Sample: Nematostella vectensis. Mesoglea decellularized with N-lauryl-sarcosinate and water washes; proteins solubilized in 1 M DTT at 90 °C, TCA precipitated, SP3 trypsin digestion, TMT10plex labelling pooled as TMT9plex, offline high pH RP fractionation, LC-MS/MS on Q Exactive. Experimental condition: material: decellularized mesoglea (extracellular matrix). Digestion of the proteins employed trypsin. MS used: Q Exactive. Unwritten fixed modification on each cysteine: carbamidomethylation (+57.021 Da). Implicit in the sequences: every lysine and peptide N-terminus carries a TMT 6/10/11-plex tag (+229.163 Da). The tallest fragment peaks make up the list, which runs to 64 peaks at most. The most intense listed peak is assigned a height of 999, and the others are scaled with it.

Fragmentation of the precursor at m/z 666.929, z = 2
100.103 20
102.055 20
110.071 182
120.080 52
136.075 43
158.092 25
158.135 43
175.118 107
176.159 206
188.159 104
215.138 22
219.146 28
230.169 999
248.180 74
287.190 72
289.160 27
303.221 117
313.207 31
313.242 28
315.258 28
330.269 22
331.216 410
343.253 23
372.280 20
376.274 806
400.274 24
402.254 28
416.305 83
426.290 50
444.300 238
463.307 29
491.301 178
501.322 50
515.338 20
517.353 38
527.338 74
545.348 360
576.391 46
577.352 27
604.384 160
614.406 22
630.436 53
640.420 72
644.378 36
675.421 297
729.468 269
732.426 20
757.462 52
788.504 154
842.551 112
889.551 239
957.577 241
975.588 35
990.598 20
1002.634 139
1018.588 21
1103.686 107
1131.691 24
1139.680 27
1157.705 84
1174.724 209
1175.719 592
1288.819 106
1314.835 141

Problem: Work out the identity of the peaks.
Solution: y1 = 376.27 | y2 = 491.30 | y3 = 604.38 | y4 = 675.42 | y5 = 788.50 | y6 = 889.55 | y7 = 1002.63 | b1 = 331.22 | b2 = 444.30 | b3 = 545.35 | b5 = 729.47 | b6 = 842.55 | b7 = 957.58 | b2-18 = 426.29 | b3-18 = 527.34 | b4-18 = 640.42 | a1 = 303.22 | a2 = 416.31 | a3 = 517.35 | internal IT = 215.14 | tag ion = 230.17

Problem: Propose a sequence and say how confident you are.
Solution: TITIALDK
Assignment confidence: secure, 99%
Also possible: none in contention

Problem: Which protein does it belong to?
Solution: Active breakpoint cluster region-related protein (NEMVEDRAFT_v1g239294, A7RM51), residues 574 to 581.